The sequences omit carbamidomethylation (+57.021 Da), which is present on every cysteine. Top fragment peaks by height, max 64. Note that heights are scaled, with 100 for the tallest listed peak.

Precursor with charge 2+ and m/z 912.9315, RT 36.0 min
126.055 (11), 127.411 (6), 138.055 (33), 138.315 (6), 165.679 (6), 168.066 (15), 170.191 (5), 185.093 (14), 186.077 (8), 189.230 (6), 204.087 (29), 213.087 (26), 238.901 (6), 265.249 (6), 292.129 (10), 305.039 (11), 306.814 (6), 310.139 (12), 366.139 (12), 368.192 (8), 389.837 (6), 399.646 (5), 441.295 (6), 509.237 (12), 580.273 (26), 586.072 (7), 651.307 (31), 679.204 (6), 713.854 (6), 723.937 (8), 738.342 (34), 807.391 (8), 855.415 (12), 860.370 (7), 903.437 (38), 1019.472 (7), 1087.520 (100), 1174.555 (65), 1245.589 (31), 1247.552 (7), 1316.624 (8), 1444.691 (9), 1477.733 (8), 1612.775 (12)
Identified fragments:
903.44: y8
1087.52: y10 +PS
1174.56: y11 +S
1245.59: y12 +A
1444.69: y15 +GAA
1612.78: y17 +PA
855.42: y18++ +P
213.09: b2 +DP
310.14: b3 +P
509.24: b6 +AGA
580.27: b7 +A
651.31: b8 +A
738.34: b9 +S
1019.47: b12 +PSP
292.13: b3-H2O
185.09: a2
368.19: internal PAGAA
Top candidate: DPPAGAAASPSPPLSSCSR
Reliability: confident
Not ruled out: n/a
Modified residues: only the fixed ones; Monoisotopic mass: 1823.8472 Da; Precursor mass error: +0.7 ppm; Order not shown by the fragments: G5-A6, P10-S11, P13-R19

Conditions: The sample derives from Homo sapiens. Sample details: material: bladder tissue; method: LC-MS/MS, Q Exactive HF. Proteolysis was carried out with trypsin. Peptide fragmentation: HCD.